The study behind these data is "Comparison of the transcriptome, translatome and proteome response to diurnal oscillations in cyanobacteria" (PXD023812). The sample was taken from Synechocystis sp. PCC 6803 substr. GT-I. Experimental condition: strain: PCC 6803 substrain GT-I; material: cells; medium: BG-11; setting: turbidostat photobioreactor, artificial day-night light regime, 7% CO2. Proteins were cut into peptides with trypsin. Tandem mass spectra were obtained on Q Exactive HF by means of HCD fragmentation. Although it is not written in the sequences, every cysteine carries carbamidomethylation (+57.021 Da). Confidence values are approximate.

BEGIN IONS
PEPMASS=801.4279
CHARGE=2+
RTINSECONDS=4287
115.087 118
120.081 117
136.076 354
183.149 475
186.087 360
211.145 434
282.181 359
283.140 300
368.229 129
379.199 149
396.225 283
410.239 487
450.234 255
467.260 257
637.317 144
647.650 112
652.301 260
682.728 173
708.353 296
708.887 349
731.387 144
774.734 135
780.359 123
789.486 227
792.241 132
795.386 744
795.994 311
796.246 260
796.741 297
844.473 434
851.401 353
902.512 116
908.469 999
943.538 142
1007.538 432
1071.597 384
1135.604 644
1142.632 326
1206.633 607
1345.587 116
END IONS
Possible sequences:
- ANPLAQVLSAAMM[Oxidation]LR | 0.55
- ANPLAQVLSAAM[Oxidation]MLR | 0.45
Too few site-determining ions to place the modification firmly.
Interpreted peaks (first sequence):
908.47,y8
795.39,y7
1135.60,y10
1206.63,y11
410.24,int. PLAQ
183.15,int. PL-CO
211.15,int. PL
844.47,y8-CH4SO
1007.54,y9
1071.60,y10-CH4SO
186.09,b2
282.18,int. PLA
708.89,y13^2
1142.63,y11-CH4SO
283.14,b3
708.35,y6
396.23,b4
467.26,b5
450.23,b5-NH3
379.20,b4-NH3
637.32,y5
731.39,y7-CH4SO
943.54,y9-CH4SO
368.23,a4